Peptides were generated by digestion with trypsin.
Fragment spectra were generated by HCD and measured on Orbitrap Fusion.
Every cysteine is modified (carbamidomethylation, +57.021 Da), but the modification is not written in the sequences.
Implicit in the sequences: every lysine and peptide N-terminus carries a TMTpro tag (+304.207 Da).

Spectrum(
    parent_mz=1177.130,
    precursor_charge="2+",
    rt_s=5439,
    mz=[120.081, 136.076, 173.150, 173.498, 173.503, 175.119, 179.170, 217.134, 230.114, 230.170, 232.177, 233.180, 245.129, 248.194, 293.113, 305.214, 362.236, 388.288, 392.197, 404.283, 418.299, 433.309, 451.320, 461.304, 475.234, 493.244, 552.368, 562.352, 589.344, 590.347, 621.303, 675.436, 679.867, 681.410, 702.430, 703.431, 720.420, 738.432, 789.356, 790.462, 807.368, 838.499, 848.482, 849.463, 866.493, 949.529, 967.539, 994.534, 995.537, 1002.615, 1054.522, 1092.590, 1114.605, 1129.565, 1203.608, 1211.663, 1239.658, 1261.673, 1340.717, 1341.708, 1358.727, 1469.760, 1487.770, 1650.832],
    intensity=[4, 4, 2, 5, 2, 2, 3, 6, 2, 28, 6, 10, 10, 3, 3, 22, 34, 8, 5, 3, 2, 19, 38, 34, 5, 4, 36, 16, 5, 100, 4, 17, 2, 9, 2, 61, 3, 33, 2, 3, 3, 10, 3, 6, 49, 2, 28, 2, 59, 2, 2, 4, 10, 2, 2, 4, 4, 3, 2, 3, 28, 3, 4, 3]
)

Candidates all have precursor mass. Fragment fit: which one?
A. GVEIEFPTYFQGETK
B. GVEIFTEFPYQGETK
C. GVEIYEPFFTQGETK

Candidate C: GVEIYEPFFTQGETK.

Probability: 99%
Ion assignments: 590.347 is b3, 703.431 is b4, 995.537 is b6, 866.493 is b5, 451.320 is y1, 552.368 is y2, 362.236 is b1, 461.304 is b2, 738.432 is y4, 1358.727 is y9, 967.539 is y6, 305.214 is cleaved tag, 433.309 is a2, 675.436 is a4, 562.352 is a3, 1114.605 is y7, 838.499 is a5, 245.129 is int(PF), 681.410 is y3, 849.463 is y5-NH3, 217.134 is int(PF-CO), 392.197 is int(PFF), 120.081 is imm. F, 1487.770 is b10, 136.076 is imm. Y, 1239.658 is b8, 1211.663 is a8, 1092.590 is b7, 621.303 is int(PFFTQ), 493.244 is int(PFFT), 1650.832 is y11, 720.420 is y4-H2O, 1341.708 is y9-NH3, 293.113 is int(YE), 848.482 is b5-H2O, 1261.673 is y8, 1469.760 is b10-H2O, 1340.717 is y9-H2O, 679.867 is y9²⁺, 230.114 is int(TQ), 949.529 is y6-H2O